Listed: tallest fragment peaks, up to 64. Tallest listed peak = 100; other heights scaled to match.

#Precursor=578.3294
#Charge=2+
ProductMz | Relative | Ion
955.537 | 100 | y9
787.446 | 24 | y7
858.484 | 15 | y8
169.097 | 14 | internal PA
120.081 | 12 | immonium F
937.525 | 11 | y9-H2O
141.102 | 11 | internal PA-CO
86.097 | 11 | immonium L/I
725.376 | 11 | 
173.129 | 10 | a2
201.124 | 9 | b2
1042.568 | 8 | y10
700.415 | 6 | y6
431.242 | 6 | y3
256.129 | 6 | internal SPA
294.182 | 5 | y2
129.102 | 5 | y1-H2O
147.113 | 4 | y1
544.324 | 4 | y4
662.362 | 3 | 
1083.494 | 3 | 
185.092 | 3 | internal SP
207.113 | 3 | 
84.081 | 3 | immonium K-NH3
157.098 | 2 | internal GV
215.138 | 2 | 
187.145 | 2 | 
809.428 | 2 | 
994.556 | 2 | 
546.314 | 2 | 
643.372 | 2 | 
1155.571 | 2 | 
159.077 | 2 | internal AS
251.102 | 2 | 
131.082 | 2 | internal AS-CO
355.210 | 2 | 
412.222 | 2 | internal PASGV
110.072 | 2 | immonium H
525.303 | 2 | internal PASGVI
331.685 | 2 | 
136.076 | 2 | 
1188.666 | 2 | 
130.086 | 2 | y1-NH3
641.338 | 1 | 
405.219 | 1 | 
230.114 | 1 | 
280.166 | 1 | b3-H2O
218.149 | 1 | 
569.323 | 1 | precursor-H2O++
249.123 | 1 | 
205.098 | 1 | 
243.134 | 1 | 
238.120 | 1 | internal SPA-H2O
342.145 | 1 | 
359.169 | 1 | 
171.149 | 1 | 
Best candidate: LSPASGVIHFK - 0.50; or ISPASGVIHFK - 0.50

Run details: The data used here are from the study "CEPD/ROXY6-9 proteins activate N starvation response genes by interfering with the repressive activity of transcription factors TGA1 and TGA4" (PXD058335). Material from Arabidopsis thaliana was analysed. The sample: strain: Col-0; material: root; treatment: biotin 150 µM, 1 h; extract: streptavidin pull-down of biotinylated proteins. Protease for the digest: trypsin. Note that the instrument was Q Exactive HF. The software merged each recognised isotope cluster into one peak at charge 1.